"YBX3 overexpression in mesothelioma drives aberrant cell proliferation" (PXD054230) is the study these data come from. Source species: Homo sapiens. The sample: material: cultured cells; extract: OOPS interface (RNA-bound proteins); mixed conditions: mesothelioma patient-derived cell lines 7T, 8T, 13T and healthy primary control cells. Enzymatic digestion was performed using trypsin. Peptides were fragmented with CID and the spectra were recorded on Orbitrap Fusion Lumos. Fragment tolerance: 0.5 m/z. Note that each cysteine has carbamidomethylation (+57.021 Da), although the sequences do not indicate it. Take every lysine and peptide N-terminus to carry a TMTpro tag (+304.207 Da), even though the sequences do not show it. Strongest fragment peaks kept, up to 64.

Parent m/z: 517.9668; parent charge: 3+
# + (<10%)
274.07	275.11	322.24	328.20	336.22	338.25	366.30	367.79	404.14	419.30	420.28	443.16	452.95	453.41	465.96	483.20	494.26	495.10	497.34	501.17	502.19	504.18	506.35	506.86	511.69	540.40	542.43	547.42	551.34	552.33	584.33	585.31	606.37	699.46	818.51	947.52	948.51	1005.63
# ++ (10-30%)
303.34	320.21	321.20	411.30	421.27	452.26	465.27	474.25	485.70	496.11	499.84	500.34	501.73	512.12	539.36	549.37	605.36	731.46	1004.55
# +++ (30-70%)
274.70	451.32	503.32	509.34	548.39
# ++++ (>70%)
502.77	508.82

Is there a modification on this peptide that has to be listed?
No, nothing to report.

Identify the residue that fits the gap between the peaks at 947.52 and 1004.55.
The residue matching the gap of 57.03 is glycine (G), residue mass 57.02.

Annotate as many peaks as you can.
274.70 -> y2(2+), 303.34 -> y3(2+), 366.30 -> b4(2+), 367.79 -> y4(2+), 411.30 -> y5(2+), 420.28 -> b1, 451.32 -> y1, 452.26 -> y1+i, 465.27 -> b6-18(2+), 474.25 -> b6(2+), 502.77 -> b7(2+), 512.12 -> parent-18(3+), 548.39 -> y2, 549.37 -> y2+i, 551.34 -> b8(2+), 605.36 -> y3, 606.37 -> y3+i, 731.46 -> b4, 818.51 -> b5, 947.52 -> b6, 948.51 -> b6+i, 1004.55 -> b7, 1005.63 -> b7+i

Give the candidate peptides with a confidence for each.
DTPISEGPK, probability 99%

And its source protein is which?
Kinesin-like protein KIF14 (KIF14, Q15058), residues 914 to 922.

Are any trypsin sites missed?
None.

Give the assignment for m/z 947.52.
The ion observed at m/z 947.52 is b6. It represents the first 6 residues (DTPISE), charge 1+.